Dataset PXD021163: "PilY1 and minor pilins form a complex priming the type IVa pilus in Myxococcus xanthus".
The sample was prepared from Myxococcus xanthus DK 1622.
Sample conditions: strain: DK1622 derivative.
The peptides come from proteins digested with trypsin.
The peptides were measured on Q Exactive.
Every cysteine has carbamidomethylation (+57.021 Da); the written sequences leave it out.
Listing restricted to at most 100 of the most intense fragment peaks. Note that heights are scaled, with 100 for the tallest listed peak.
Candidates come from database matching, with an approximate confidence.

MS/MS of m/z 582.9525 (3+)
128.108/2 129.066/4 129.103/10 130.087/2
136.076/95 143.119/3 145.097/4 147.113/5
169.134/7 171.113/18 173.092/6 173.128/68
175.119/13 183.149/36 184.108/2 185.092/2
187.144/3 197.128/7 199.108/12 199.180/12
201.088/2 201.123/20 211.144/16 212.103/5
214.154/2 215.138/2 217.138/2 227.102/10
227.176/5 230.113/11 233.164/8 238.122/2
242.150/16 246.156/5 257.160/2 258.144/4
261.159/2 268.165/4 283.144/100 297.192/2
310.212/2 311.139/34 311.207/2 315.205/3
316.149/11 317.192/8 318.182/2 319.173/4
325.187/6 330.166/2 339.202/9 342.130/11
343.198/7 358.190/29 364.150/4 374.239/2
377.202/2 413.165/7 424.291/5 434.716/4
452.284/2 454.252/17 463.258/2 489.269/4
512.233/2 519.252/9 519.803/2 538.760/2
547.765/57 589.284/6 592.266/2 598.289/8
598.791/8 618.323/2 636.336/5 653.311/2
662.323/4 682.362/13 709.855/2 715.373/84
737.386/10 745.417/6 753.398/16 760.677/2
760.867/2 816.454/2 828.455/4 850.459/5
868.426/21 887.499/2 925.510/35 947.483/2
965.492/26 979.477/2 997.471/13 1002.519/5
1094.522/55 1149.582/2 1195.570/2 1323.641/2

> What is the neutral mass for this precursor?
1745.836 Da, obtained as 3 × (m/z − 1.00728).

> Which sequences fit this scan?
1) YFLGATPEDAVEHAAR	high

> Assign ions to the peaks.
internal GA at 129.066 | immonium Y at 136.076 | internal LG-CO at 143.119 | internal AT-CO at 145.097 | internal LG at 171.113 | internal AT at 173.092 | y1+ at 175.119 | internal TP at 199.108 | internal GAT-H2O at 212.103 | internal PE at 227.102 | internal GAT at 230.113 | internal FL-CO at 233.164 | internal LGA at 242.150 | y2+ at 246.156 | internal FL at 261.159 | a2+ at 283.144 | b2+ at 311.139 | y3+ at 317.192 | internal FLG at 318.182 | internal PED at 342.130 | internal LGAT at 343.198 | y7++ at 377.202 | internal PEDA at 413.165 | y8++ at 434.716 | y4+ at 454.252 | internal PEDAV at 512.233 | y10-H2O++ at 538.760 | y10++ at 547.765 | y11-H2O++ at 589.284 | y11++ at 598.289 | y11++ isotope at 598.791 | y13-H2O++ at 653.311 | y13++ at 662.323 | y6+ at 682.362 | y14-H2O++ at 709.855 | y7+ at 753.398 | y8+ at 868.426 | y9+ at 997.471 | y10+ at 1094.522 | y11+ at 1195.570 | y13+ at 1323.641
Further peaks fit a co-eluting peptide: LLAEGNFDAAAEEIRK/3 at m/z 582.97, with y1+ at 147.113 | b2+ at 227.176 | y6+ at 745.417 | y7+ at 816.454 | y8+ at 887.499 | y9+ at 1002.519 | y10+ at 1149.582